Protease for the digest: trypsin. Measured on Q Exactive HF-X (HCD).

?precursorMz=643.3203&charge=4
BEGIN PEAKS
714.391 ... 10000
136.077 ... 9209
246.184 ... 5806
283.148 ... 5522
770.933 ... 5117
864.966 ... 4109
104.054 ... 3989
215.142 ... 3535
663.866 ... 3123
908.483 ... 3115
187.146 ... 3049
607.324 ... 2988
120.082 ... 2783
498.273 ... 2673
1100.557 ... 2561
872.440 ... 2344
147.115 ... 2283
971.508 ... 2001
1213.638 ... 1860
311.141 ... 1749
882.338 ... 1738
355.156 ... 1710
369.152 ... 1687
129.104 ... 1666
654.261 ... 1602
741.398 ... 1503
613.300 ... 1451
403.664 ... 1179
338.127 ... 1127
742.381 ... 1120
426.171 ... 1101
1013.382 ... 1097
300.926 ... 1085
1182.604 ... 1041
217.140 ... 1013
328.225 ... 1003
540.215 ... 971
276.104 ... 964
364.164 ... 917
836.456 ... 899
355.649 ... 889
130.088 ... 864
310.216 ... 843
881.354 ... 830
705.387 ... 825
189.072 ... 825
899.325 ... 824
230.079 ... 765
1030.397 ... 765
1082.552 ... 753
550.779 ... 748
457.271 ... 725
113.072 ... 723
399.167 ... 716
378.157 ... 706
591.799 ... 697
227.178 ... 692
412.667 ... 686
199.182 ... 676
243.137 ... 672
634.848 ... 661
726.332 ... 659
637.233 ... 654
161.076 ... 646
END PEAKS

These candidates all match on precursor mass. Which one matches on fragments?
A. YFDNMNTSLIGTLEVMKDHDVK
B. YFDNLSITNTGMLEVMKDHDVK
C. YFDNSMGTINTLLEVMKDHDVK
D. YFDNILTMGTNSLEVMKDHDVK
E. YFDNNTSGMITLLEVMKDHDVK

Selected: E, YFDNNTSGMITLLEVMKDHDVK. b and y ions matched in the spectrum: 14 for A, 14 for B, 16 for C, 14 for D and 22 for E.

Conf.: very strong
Assignments: y1+ (147.115), y2+ (246.184), y4+ (498.273), y5+ (613.300), y6+ (741.398), y7+ (872.440), y8+ (971.508), y9+ (1100.557), y9++ (550.779), y10+ (1213.638), y10++ (607.324), y11++ (663.866), y12++ (714.391), y13++ (770.933), y14++ (836.456), y15++ (864.966), y16++ (908.483), b2+ (311.141), b3+ (426.171), b4+ (540.215), b5+ (654.261), b9+ (1030.397), y1-H2O+ (129.104), y1-NH3+ (130.088), y9-H2O+ (1082.552), y12-H2O++ (705.387), b5-NH3+ (637.233), b8-H2O+ (881.354), b8-NH3+ (882.338), b9-NH3+ (1013.382), a2+ (283.148), int GM-CO (161.076), int IT-CO (187.146), int GM (189.072), int LL-CO (199.182), int IT (215.142), int LL (227.178), int DN (230.079), int LE (243.137), int SGM (276.104), int ITL-H2O (310.216), int ITL (328.225), int TLLE (457.271), immonium M (104.054), immonium F (120.082), immonium Y (136.077)